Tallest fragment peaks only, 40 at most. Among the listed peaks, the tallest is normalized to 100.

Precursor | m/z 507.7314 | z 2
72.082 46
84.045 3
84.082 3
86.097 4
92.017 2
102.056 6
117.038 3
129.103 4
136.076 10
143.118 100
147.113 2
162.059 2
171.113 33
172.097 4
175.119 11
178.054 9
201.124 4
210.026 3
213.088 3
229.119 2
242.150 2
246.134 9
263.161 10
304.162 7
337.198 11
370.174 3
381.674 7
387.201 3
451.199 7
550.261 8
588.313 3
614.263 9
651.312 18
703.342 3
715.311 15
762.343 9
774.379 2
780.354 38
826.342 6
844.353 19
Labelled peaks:
a2	143.118
imm. V	72.082
y6-CH4SO	780.354
b2	171.113
y6	844.353
y5-CH4SO	651.312
y5	715.311
y1	175.119
imm. Y	136.076
y4	614.263
y4-CH4SO	550.261
y3	451.199
y2	304.162
imm. E	102.056
y6-H2O	826.342
int(VE-CO)	201.124
y3-CH4SO	387.201
imm. E-H2O	84.045
int(VE)	229.119
Best match: AVETYM[Oxidation]ER [very strong, 99%]
PTMs: oxidation on M6; Calculated monoisotopic mass: 1013.4488 Da; Precursor error: -0.5 ppm; Bond coverage: 6 of 7; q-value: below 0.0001; Neutral mass: 1013.448 Da; Order not fixed by the main ion series: A1-V2

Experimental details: The sample derives from Fusarium graminearum. Sample details: extract: stress granule-enriched fraction. The protease here was trypsin. Acquisition instrument: Q Exactive.